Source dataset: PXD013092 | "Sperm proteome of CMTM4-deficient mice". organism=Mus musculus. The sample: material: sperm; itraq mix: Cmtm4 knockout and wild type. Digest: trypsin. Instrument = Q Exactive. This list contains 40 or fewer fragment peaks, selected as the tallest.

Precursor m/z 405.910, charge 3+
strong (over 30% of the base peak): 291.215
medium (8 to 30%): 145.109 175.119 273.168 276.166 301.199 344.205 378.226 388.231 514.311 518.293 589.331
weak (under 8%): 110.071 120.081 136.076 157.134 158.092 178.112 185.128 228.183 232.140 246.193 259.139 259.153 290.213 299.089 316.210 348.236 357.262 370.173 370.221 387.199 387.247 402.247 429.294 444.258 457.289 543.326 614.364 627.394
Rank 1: [iTRAQ4plex]-QAIGIALETR
Assignment confidence: firm, 99%
Mods: an iTRAQ 4-plex tag on the N-terminus
Chemical formula: C50[13C]3H94N15[15N]O16
Calculated mass: 1214.7105 Da
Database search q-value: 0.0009
From protein: 26S proteasome non-ATPase regulatory subunit 1 (Psmd1, Q3TXS7)
Protein positions: 149-158
Species: Mus musculus
Neutral mass: 1214.708 Da
Residues whose order the peaks leave open: L7-E8
Ion assignments: 175.119 is y(1) | 276.166 is y(2) | 518.293 is y(4) | 589.331 is y(5) | 273.168 is b(1) | 344.205 is b(2) | 457.289 is b(3) | 514.311 is b(4) | 627.394 is b(5) | 158.092 is y(1)-NH3 | 259.139 is y(2)-NH3 | 387.199 is y(3)-H2O | 316.210 is a(2) | 429.294 is a(3) | 145.109 is whole tag